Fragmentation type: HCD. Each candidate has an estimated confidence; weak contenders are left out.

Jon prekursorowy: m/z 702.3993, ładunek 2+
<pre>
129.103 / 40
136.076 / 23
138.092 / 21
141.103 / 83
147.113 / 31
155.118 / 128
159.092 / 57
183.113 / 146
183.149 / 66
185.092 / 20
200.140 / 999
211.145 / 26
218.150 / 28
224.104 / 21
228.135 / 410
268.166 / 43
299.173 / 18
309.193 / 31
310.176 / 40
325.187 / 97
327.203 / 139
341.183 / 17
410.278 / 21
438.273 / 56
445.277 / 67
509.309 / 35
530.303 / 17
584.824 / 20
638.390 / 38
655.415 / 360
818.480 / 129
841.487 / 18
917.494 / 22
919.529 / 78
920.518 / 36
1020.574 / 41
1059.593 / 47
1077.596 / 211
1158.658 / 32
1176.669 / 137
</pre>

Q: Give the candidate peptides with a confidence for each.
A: NIVGTTYPINLAK [near certain]

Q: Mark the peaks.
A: 129.103 -> y1-H2O; 136.076 -> immonium Y; 147.113 -> y1; 183.149 -> int(PI-CO); 200.140 -> a2; 211.145 -> int(PI); 218.150 -> y2; 228.135 -> b2; 299.173 -> int(NLA); 309.193 -> b3-H2O; 310.176 -> b3-NH3; 325.187 -> int(PIN); 327.203 -> b3; 438.273 -> int(PINL); 445.277 -> y4; 509.309 -> int(PINLA); 638.390 -> y6-NH3; 655.415 -> y6; 818.480 -> y7; 919.529 -> y8; 1020.574 -> y9; 1059.593 -> y10-H2O; 1077.596 -> y10; 1158.658 -> y11-H2O; 1176.669 -> y11

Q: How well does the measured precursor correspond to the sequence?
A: The theoretical value, m/z 702.3983, yields a relative error of +1.4 ppm.